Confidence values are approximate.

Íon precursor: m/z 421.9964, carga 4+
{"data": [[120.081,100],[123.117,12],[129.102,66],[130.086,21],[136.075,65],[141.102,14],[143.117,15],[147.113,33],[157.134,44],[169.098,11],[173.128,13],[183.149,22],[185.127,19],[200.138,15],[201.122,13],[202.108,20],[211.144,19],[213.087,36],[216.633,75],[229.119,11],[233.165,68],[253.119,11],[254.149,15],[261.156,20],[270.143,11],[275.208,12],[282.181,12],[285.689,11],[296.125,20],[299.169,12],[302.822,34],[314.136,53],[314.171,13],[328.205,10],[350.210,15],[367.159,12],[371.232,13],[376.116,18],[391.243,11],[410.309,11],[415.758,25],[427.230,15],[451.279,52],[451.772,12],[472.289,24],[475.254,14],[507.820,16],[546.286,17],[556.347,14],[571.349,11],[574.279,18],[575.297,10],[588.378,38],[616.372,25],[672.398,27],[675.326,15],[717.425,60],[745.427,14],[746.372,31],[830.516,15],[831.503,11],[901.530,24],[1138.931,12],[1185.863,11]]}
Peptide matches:
#1 LFPDTPLALEANKKK [0.99]
Modified residues: none
Molecular formula: C78H129N19O22
Calculated monoisotopic mass: 1683.9560 Da
Intensity explained: 47%
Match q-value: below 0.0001
Species: Mus musculus
Observed mass: 1683.956 Da
Order not fixed by the main ion series: L1-F2, P3-T5, A11-K13
Labelled peaks:
* 147.113 = y1
* 275.208 = y2
* 588.378 = y5
* 717.425 = y6
* 830.516 = y7
* 415.758 = y7++
* 901.530 = y8
* 451.279 = y8++
* 507.820 = y9++
* 556.347 = y10++
* 371.232 = y10+++
* 261.156 = b2
* 574.279 = b5
* 129.102 = y1-H2O
* 130.086 = y1-NH3
* 571.349 = y5-NH3
* 350.210 = y6-H2O++
* 233.165 = a2
* 282.181 = internal-PLA
* 296.125 = internal-PDT-H2O
* 314.136 = internal-PDT
* 314.171 = internal-ALE
* 120.081 = imm. F

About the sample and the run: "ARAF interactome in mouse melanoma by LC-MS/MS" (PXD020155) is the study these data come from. Sample species: Mus musculus. The study asks which proteins bind ARAF in NRAS-mutated mouse melanoma cells. Endogenous ARAF was immunoprecipitated from ARAF-only cells (BRAF and CRAF double knockout, 5 replicates) and from control cells with shRNA knockdown of ARAF (4 replicates). The immune complexes were compared by label-free quantitative LC-MS/MS. Recorded for this sample: strain: NRAS-mutated mouse melanoma cells; material: cultured melanoma cells; medium: HAM F-12 with 10% fetal bovine serum; extract: anti-ARAF immunoprecipitation, on-bead tryptic digest. The proteins had been digested by trypsin. The mass spectrometer used was Q Exactive HF-X, with HCD as the fragmentation method.